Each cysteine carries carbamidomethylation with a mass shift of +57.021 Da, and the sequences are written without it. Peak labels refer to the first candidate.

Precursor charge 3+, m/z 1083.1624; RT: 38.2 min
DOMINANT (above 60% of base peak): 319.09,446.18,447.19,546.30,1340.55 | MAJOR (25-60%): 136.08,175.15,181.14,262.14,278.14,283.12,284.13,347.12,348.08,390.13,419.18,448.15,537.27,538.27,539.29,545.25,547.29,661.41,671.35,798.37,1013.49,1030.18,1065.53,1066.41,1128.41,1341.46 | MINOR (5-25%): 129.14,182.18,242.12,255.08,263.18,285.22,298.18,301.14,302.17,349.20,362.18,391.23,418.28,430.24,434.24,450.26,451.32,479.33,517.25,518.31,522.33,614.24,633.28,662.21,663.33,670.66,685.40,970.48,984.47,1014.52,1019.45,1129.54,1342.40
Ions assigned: 175.15 [y1], 181.14 [y3^2+], 262.14 [b2], 301.14 [b3-H2O], 302.17 [b3-NH3], 319.09 [b3], 362.18 [a4], 390.13 [b4], 546.30 [y5], 547.29 [y5 iso1], 614.24 [b7-NH3], 661.41 [y6], 798.37 [y7], 1013.49 [y9], 1014.52 [y9 iso1], 1019.45 [y19-H2O^2+], 1128.41 [y10], 1129.54 [y10 iso1], 1340.55 [y12], 1341.46 [y12 iso1]
Proposed sequence: NM(+15.99)GALGALSVDM(+15.99)TQANSTLPDDSQHDGQSVR (0.90)
Chemical formula: C129H211N41O53S2; Precursor error: +4.2 ppm; From protein: Outer membrane usher protein FimD (fimD, P30130); Location: 430-460; Organism: Escherichia coli; Order not fixed by the main ion series: N1-M2, L5-L19, P20-D21, S23-Q24, G27-Q28, S29-V30

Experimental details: The sample is from Escherichia coli. Sample conditions: material: cell pellet; medium: Mueller-Hinton II broth; time: overnight culture. The digest was prepared with trypsin. Tandem mass spectra were obtained on Orbitrap Fusion Lumos by means of HCD fragmentation. Fragments were measured at unit resolution, so match them within 0.5 m/z.